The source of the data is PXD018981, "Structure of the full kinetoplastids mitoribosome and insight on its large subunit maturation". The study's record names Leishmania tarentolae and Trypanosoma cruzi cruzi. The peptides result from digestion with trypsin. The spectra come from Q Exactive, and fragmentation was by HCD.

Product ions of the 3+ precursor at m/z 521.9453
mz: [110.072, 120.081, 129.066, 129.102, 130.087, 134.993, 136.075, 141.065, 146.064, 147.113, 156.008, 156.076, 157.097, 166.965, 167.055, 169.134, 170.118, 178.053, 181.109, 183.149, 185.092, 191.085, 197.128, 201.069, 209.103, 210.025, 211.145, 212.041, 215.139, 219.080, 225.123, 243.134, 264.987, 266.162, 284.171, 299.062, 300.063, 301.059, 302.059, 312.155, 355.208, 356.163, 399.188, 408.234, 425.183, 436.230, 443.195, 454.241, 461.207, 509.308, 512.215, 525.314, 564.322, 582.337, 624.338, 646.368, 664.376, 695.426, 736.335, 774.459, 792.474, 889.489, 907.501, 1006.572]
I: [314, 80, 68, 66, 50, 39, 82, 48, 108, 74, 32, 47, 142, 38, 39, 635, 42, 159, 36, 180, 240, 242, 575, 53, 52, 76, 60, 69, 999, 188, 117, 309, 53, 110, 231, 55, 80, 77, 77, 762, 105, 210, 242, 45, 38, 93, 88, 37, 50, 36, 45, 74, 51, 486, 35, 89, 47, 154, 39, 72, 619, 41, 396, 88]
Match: ELMSPVDPLGGLAHK - 0.99
Modifications: none; Molecular formula: C69H114N18O21S; Calculated monoisotopic mass: 1562.8127 Da; Error: +0.9 ppm; Share of listed intensity explained: 81%; Protein: Uncharacterized protein (LtaPh_2719700, A0A640KKQ5); Residues: 112-126; Protein's organism: Leishmania tarentolae
Annotation: {"y1": 147.113, "y2": 284.171, "y3": 355.208, "y5": 525.314, "y6": 582.337, "y7": 695.426, "y8": 792.474, "y9": 907.501, "y10": 1006.572, "b2": 243.134, "b4": 461.207, "y1-H2O": 129.102, "y1-NH3": 130.087, "y2-H2O": 266.162, "y9-H2O": 889.489, "b2-H2O": 225.123, "b3-H2O": 356.163, "b4-H2O": 443.195, "a2": 215.139, "internal SP-CO": 157.097, "internal PV-CO": 169.134, "internal AH-CO": 181.109, "internal PL-CO": 183.149, "internal SP": 185.092, "internal MS-CO": 191.085, "internal PV": 197.128, "internal MS-H2O": 201.069, "internal AH": 209.103, "internal PL": 211.145, "internal MS": 219.080, "internal PVD": 312.155, "internal SPVD": 399.188, "internal PLGGLA": 509.308, "imm(H)": 110.072}